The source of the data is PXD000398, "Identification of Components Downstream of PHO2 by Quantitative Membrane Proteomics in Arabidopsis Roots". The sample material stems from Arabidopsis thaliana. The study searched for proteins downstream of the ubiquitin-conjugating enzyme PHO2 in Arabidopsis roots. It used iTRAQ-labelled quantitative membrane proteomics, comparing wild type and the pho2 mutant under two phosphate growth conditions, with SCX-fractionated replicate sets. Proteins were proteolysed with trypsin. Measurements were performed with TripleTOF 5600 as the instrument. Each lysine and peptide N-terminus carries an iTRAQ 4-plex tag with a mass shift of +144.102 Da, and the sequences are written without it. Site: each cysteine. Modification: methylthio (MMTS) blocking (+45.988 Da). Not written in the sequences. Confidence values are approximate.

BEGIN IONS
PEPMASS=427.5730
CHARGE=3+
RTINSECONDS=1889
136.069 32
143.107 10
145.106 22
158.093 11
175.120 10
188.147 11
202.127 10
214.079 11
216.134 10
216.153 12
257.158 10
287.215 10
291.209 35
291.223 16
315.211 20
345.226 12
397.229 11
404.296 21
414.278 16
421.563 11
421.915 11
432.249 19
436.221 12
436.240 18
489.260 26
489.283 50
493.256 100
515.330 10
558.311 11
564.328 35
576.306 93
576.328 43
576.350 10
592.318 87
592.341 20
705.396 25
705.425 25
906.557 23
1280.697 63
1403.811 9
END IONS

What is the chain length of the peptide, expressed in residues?
Length: 12 residues.

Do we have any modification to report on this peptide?
No, nothing to report.

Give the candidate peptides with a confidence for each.
AYGGVLSGSAVR
Conf.: 0.99
Also possible: -

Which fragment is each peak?
158.093 [y1-NH3]; 175.120 [y1]; 257.158 [y2-NH3]; 345.226 [y3]; 421.563 [precursor-H2O+++]; 432.249 [y4]; 436.240 [b3]; 489.283 [y5]; 493.256 [b4]; 564.328 [a5]; 576.306 [y6]; 592.318 [b5]; 705.396 [b6]

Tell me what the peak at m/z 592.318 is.
That's b5 at m/z 592.318, in other words the first 5 residues (AYGGV), charge 1+.